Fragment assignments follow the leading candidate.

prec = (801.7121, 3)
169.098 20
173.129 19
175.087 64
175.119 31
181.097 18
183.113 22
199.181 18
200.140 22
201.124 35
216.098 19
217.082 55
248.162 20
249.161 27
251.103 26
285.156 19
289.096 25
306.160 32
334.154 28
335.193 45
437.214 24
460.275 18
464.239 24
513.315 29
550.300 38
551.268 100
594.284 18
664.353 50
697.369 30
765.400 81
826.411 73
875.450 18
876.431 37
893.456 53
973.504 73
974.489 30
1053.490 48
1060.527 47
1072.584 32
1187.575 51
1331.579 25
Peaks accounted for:
173.129 → int(IS-CO)
181.097 → b2-H2O
183.113 → int(IS-H2O)
201.124 → int(IS)
217.082 → int(SE)
248.162 → y2
289.096 → int(C(cam)Q)
335.193 → y3
437.214 → b4
464.239 → y4
550.300 → b5
551.268 → y5
664.353 → y6
697.369 → b6
765.400 → y7
826.411 → b7
875.450 → y8-H2O
876.431 → y8-NH3
893.456 → y8
1053.490 → y9
1187.575 → b10
1331.579 → y11
ID: TPTHLFEFVDYC(cam)QTISESTK
How sure: high
Next best: none
PTMs: carbamidomethylation on C12; Calculated monoisotopic mass: 2402.1100 Da; Precursor error: +1.8 ppm; Bonds covered: 14 of 19; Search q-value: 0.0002; Protein: RNA-binding protein RO60 (rop-1, Q27274); Position in protein: 187-206; Protein's organism: Caenorhabditis elegans; Precursor neutral mass: 2402.114 Da; Order taken from the database: T1-H4, F8-V9, T19-K20

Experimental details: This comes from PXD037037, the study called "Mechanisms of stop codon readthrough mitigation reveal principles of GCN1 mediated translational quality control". The study's record names Caenorhabditis elegans and Homo sapiens. enzyme=trypsin. Measured on Q Exactive HF (HCD).